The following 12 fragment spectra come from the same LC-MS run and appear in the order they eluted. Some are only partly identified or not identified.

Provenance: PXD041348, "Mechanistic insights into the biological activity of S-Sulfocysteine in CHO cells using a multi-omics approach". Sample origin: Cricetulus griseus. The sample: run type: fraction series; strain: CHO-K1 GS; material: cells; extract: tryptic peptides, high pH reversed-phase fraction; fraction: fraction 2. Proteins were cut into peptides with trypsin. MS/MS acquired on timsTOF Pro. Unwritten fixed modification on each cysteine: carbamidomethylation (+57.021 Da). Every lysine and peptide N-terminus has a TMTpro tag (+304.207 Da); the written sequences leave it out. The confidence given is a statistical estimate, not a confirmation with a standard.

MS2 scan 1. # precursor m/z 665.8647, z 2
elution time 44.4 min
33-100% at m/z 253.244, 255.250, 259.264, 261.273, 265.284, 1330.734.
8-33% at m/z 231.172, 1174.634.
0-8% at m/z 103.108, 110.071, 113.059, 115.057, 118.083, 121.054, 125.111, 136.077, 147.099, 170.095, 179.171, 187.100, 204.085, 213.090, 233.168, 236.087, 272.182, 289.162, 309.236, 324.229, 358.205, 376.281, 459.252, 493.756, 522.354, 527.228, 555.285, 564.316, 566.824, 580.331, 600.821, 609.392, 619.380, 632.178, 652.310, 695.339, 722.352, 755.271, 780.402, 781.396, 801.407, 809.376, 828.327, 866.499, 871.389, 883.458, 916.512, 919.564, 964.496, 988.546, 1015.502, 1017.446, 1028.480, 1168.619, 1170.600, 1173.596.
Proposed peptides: unidentified
Measured neutral mass: 1329.715 Da

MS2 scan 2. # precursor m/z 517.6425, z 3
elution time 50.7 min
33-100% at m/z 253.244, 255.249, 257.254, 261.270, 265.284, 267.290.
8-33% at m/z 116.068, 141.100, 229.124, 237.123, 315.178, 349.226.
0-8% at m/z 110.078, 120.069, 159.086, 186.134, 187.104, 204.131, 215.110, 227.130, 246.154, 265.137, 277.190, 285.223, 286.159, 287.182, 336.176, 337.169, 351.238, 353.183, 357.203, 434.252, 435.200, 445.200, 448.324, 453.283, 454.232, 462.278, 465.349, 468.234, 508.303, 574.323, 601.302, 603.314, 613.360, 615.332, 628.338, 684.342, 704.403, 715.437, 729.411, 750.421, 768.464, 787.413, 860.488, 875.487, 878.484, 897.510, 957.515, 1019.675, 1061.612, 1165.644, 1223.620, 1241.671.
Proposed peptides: not identified
Measured neutral mass: 1549.906 Da

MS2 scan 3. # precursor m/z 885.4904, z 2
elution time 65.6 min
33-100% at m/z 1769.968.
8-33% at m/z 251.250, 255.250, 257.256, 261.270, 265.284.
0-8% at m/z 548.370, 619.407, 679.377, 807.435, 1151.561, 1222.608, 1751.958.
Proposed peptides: unidentified
Measured neutral mass: 1768.966 Da

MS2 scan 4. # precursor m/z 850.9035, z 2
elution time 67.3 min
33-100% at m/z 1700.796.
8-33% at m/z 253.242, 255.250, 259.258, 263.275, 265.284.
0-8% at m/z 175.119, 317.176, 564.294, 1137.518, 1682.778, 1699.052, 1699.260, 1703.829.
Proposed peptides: unidentified
Measured neutral mass: 1699.792 Da

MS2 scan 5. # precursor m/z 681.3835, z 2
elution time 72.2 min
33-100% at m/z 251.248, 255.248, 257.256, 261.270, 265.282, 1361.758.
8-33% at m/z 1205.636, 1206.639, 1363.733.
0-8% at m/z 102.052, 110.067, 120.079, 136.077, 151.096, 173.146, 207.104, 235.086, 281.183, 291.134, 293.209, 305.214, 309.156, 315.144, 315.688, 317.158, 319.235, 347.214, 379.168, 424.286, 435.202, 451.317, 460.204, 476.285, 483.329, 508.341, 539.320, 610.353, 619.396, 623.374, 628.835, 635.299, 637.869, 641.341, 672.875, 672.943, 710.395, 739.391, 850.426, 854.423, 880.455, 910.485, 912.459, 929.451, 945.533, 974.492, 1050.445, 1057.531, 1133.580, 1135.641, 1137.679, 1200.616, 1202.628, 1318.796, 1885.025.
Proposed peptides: no confident match
Measured neutral mass: 1360.752 Da

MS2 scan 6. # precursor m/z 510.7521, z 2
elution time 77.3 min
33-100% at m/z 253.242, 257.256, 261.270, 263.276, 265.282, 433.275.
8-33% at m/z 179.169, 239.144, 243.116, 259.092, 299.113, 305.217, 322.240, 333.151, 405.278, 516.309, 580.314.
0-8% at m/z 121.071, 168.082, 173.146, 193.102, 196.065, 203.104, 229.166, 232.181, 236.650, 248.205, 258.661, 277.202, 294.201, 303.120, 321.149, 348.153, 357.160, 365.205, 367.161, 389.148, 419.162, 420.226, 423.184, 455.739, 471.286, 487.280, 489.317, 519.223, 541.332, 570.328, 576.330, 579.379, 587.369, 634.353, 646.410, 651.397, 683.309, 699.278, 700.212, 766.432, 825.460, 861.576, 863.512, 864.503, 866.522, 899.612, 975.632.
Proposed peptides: no peptide assigned
Measured neutral mass: 1019.490 Da

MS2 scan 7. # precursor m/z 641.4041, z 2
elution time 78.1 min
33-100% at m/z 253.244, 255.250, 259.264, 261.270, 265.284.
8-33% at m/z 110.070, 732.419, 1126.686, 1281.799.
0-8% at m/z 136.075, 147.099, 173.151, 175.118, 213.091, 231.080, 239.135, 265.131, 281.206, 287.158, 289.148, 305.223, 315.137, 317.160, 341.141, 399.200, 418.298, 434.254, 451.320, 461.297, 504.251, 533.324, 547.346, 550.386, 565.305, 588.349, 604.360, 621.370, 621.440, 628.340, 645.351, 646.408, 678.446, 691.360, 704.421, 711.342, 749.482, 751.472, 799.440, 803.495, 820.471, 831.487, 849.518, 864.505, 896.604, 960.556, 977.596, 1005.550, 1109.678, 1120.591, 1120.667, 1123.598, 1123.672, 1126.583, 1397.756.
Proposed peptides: unidentified
Measured neutral mass: 1280.794 Da

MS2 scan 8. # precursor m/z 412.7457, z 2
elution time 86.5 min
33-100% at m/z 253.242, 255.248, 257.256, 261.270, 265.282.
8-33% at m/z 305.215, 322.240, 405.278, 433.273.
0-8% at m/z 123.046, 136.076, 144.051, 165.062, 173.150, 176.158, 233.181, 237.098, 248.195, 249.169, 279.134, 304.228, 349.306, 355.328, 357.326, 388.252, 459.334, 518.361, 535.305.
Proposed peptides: unassigned
Measured neutral mass: 823.477 Da

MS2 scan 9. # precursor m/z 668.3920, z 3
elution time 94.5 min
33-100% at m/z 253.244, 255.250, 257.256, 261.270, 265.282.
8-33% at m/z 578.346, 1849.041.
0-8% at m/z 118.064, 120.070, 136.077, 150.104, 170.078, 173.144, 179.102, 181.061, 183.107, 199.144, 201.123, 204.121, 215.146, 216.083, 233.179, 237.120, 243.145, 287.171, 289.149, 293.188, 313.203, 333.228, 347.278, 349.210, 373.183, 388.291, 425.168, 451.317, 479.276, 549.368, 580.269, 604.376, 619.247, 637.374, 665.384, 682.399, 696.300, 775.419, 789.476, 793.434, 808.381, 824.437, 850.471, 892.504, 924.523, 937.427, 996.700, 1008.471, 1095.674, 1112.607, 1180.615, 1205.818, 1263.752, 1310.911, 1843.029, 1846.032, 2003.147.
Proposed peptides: none found
Measured neutral mass: 2002.154 Da

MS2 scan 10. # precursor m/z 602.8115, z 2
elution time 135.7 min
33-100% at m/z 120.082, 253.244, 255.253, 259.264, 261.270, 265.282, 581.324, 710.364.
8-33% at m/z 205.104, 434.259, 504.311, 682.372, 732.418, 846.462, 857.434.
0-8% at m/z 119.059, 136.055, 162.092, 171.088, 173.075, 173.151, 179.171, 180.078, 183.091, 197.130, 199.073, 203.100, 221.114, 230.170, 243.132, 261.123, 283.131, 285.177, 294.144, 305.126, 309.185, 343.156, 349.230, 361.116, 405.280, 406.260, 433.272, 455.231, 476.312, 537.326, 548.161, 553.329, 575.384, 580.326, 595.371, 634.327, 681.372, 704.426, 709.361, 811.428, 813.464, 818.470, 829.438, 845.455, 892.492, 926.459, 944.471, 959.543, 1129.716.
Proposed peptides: no peptide assigned
Measured neutral mass: 1203.608 Da

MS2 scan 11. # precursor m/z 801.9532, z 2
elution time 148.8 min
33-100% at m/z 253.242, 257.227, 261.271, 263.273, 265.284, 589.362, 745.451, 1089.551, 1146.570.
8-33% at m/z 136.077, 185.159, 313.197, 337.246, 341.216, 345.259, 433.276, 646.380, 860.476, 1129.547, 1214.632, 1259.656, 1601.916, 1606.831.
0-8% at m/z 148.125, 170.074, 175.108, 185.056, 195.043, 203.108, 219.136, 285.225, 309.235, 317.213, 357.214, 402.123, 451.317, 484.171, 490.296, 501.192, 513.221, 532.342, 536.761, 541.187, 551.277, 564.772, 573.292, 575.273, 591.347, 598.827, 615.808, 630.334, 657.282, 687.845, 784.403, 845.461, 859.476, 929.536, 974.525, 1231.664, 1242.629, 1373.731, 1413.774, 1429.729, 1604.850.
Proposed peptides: unassigned
Measured neutral mass: 1601.892 Da

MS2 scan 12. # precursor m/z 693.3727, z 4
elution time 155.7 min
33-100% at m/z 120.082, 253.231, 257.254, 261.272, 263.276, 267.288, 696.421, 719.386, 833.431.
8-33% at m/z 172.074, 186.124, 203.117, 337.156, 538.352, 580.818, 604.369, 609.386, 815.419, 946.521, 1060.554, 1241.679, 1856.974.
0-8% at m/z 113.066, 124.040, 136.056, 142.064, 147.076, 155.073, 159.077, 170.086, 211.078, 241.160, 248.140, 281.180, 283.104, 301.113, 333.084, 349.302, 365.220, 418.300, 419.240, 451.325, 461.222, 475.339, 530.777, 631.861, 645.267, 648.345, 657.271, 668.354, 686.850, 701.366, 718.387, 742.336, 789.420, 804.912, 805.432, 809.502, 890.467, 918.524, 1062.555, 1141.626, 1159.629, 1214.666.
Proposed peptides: none found
Measured neutral mass: 2769.462 Da
Seems to contain ions of: LGEDNINVVEGNEQFISASK [z=4] - 538.352 [y_2] | 609.386 [y_3] | 696.421 [y_4] | 719.386 [b_4] | 809.502 [y_5] | 833.431 [b_5] | 946.521 [b_6] | 1060.554 [b_7] | 1159.629 [b_8]